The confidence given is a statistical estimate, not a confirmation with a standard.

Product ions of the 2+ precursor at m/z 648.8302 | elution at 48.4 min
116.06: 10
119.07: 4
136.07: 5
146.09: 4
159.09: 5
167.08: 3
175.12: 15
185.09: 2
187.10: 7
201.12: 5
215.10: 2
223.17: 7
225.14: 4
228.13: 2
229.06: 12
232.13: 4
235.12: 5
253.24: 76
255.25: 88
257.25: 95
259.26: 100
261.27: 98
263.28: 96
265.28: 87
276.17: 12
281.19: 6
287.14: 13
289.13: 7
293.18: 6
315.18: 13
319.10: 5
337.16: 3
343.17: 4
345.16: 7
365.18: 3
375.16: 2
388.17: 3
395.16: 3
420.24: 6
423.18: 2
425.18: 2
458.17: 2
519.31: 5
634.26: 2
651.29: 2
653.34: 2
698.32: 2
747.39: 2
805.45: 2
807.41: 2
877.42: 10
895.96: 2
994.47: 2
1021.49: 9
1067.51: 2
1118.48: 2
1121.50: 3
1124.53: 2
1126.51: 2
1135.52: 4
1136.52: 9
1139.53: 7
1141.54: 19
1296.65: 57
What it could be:
1) (+304.21)-DVQC(+57.02)VDTR, probability 0.90
Modified residues: a TMTpro tag on the N-terminus and carbamidomethylation on C4 | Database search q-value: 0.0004 | Neutral mass: 1295.646 Da
Interpreted peaks:
116.06: 10 ?
119.07: 4 ?
136.07: 5 ?
146.09: 4 ?
159.09: 5 ?
167.08: 3 ?
175.12: 15 y1
185.09: 2 ?
187.10: 7 ?
201.12: 5 ?
215.10: 2 ?
223.17: 7 ?
225.14: 4 ?
228.13: 2 ?
229.06: 12 ?
232.13: 4 ?
235.12: 5 ?
253.24: 76 ?
255.25: 88 ?
257.25: 95 ?
259.26: 100 ?
261.27: 98 ?
263.28: 96 ?
265.28: 87 ?
276.17: 12 y2
281.19: 6 ?
287.14: 13 ?
289.13: 7 ?
293.18: 6 ?
315.18: 13 ?
319.10: 5 ?
337.16: 3 ?
343.17: 4 ?
345.16: 7 ?
365.18: 3 ?
375.16: 2 ?
388.17: 3 ?
395.16: 3 ?
420.24: 6 b1
423.18: 2 ?
425.18: 2 ?
458.17: 2 ?
519.31: 5 b2
634.26: 2 ?
651.29: 2 ?
653.34: 2 ?
698.32: 2 ?
747.39: 2 ?
805.45: 2 ?
807.41: 2 b4
877.42: 10 y7
895.96: 2 ?
994.47: 2 ?
1021.49: 9 b6
1067.51: 2 ?
1118.48: 2 ?
1121.50: 3 ?
1124.53: 2 ?
1126.51: 2 ?
1135.52: 4 ?
1136.52: 9 ?
1139.53: 7 ?
1141.54: 19 ?
1296.65: 57 ?

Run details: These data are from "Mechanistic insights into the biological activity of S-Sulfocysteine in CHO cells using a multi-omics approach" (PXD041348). The sample was obtained from Cricetulus griseus. Enzyme used for proteolysis: trypsin. The instrument in this experiment was timsTOF Pro.